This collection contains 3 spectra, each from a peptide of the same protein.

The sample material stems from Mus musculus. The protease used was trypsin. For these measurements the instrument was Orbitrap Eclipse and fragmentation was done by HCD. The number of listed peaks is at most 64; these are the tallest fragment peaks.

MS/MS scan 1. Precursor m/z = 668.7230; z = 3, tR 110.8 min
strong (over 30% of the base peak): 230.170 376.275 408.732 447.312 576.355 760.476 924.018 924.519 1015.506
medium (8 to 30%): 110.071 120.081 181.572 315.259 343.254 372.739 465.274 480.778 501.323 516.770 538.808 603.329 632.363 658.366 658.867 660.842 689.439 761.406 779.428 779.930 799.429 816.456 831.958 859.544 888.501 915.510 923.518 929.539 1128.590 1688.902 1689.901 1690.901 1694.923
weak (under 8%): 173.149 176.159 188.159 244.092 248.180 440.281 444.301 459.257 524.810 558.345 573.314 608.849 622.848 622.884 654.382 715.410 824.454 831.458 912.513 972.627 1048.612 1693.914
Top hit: [+229.1629]-LTGMERDLVAIEAK[+229.1629]
Est. probability: 99%
Runners-up: none
Fragment matches: 230.170 [tag ion], 447.312 [y2], 1015.506 [b7-NH3], 576.355 [y3], 376.275 [y1], 760.476 [y5], 343.254 [b1], 632.363 [b4], 689.439 [y4], 516.770 [b7(2+)], 315.259 [a1], 779.930 [b12(2+) iso1], 831.958 [y13(2+) iso1], 658.867 [b10(2+) iso1], 1128.590 [b8-NH3], 761.406 [b5], 501.323 [b3], 658.366 [b10(2+)], 779.428 [b12(2+)], 859.544 [y6], 831.458 [y13(2+)], 444.301 [b2], 622.848 [b9(2+)], 972.627 [y7], 573.314 [b8(2+)], 558.345 [y3-H2O], 459.257 [b6(2+)]

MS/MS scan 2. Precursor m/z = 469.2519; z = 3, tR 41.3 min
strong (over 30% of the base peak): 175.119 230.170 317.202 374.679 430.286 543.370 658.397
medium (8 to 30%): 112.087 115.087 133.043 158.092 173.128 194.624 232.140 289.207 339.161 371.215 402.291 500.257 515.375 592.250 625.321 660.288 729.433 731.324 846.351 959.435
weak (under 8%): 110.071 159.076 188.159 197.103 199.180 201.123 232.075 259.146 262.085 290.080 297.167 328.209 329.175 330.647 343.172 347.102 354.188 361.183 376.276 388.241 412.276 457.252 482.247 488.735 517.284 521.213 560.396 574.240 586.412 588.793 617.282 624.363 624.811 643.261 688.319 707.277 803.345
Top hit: [+229.1629]-SLLDAC[+57.0215]EGRR
Est. probability: 99%
Runners-up: none
Fragment matches: 658.397 [b4], 430.286 [b2], 374.679 [y6(2+)], 317.202 [b1], 175.119 [y1], 230.170 [tag ion], 543.370 [b3], 402.291 [a2], 371.215 [y3-NH3], 500.257 [y4-NH3], 660.288 [y5-NH3], 194.624 [y3(2+)], 846.351 [y7-NH3], 731.324 [y6-NH3], 133.043 [immonium C(cam)], 289.207 [a1], 112.087 [immonium R-NH3], 729.433 [b5], 158.092 [y1-NH3], 339.161 [y5(2+)], 959.435 [y8-NH3], 515.375 [a3], 232.075 [int. AC[+57.0215]], 412.276 [b2-H2O], 388.241 [y3], 330.647 [y5-NH3(2+)], 290.080 [int. C[+57.0215]E], 262.085 [int. C[+57.0215]E-CO], 259.146 [y4(2+)], 517.284 [y4], 347.102 [int. DAC[+57.0215]], 488.735 [y8(2+)], 343.172 [int. EGR]

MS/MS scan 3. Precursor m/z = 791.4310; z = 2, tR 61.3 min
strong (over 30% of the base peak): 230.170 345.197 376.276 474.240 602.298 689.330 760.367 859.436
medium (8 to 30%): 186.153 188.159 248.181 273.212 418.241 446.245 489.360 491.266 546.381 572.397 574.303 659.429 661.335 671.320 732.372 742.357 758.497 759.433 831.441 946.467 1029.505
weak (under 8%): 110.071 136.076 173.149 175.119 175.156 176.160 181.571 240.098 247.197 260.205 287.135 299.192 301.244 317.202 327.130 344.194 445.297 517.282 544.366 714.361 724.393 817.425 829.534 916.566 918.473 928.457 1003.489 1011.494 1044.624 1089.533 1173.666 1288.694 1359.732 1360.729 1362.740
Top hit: [+229.1629]-DEQSAVSM[+15.9949]LK[+229.1629]
Est. probability: 99%
Runners-up: none
Fragment matches: 230.170 [tag ion], 760.367 [b5], 345.197 [b1], 689.330 [b4], 474.240 [b2], 376.276 [y1], 602.298 [b3], 859.436 [b6], 446.245 [a2], 659.429 [y4-CH4SO], 732.372 [a5], 759.433 [precursor-CH4SO(2+)], 661.335 [a4], 946.467 [b7], 574.303 [a3], 489.360 [y2], 831.441 [a6], 572.397 [y3-CH4SO], 742.357 [b5-H2O], 671.320 [b4-H2O], 758.497 [y5-CH4SO], 1029.505 [b8-CH4SO], 928.457 [b7-H2O], 918.473 [a7], 916.566 [y7-CH4SO], 829.534 [y6-CH4SO], 1044.624 [y8-CH4SO], 1173.666 [y9-CH4SO], 317.202 [a1], 287.135 [int. QSA]

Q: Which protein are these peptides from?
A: Spectrin beta chain, non-erythrocytic 1 (Sptbn1, Q62261).